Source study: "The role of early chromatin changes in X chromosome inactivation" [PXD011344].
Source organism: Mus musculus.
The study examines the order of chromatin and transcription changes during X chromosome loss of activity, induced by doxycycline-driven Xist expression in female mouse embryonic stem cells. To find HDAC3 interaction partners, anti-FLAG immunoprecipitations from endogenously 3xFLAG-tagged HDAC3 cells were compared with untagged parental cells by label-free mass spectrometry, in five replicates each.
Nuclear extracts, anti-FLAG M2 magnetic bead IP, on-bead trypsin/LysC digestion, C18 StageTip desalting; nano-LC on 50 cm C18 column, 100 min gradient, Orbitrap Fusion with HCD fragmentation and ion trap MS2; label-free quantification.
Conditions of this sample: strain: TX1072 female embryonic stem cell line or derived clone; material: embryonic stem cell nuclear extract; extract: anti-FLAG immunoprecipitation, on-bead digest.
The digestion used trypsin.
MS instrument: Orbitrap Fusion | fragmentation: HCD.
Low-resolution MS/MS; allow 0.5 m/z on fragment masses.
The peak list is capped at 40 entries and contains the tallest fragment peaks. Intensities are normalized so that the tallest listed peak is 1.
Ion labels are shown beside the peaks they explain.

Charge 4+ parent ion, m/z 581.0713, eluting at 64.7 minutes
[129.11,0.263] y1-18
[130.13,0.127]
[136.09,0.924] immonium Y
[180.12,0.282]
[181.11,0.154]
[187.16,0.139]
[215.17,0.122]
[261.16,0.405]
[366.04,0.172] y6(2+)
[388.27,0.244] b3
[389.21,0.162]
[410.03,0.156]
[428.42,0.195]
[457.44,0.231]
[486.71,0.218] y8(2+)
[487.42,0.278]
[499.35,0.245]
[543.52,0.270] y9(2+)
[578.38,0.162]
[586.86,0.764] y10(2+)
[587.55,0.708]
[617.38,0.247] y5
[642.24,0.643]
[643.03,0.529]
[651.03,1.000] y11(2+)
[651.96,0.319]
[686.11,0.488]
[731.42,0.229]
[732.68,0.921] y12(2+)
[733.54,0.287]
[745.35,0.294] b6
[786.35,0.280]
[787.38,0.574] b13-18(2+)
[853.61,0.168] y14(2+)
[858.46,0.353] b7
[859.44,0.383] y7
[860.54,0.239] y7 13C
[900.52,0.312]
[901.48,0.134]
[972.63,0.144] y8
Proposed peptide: MKQVEELYQSLLELGEKRK (prob. 99%)
Modified residues: none | Chemical formula: C102H173N27O32S | Mass error: +4.3 ppm | Bonds covered: 11 of 18 | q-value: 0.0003 | Protein match: Spectrin alpha chain, non-erythrocytic 1 (Sptan1, P16546) | Protein's organism: Mus musculus | Neutral mass: 2320.256 Da